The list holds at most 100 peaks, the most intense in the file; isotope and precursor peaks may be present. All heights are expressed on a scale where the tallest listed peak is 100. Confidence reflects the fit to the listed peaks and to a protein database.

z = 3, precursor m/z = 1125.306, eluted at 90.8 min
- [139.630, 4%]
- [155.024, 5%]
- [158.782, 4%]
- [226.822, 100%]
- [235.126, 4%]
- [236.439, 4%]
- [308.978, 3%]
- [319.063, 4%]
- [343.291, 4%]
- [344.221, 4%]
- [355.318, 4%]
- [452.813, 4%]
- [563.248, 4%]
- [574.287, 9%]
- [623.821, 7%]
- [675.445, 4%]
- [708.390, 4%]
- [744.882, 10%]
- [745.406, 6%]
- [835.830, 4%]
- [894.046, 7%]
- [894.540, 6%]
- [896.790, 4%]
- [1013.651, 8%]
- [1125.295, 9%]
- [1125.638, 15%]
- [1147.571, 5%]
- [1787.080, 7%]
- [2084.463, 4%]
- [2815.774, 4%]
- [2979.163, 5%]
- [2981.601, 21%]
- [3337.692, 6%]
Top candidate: [+304.2071]-FTHAVGDDVIEVPK[+304.2071]EDAPALLLFLR (prob. 60%); else none of these (prob. 40%)
Neutral mass: 3372.896 Da
Peak identities: 744.882 -> b11²⁺; 574.287 -> b8²⁺; 1013.651 -> y9; 623.821 -> b9²⁺; 894.046 -> y13²⁺; 1787.080 -> y13; 894.540 -> y13²⁺ 13C; 1147.571 -> b8

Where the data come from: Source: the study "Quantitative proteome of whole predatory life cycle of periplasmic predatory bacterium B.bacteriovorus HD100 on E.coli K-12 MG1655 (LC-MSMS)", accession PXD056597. The sample was obtained from Bdellovibrio bacteriovorus HD100. Recorded for this sample: strain: HD100 and K-12 MG1655; material: cell pellet; genotype: wild type; medium: Ca/HEPES buffer. Proteolysis was carried out with trypsin. The instrument in this experiment was Orbitrap Fusion Lumos.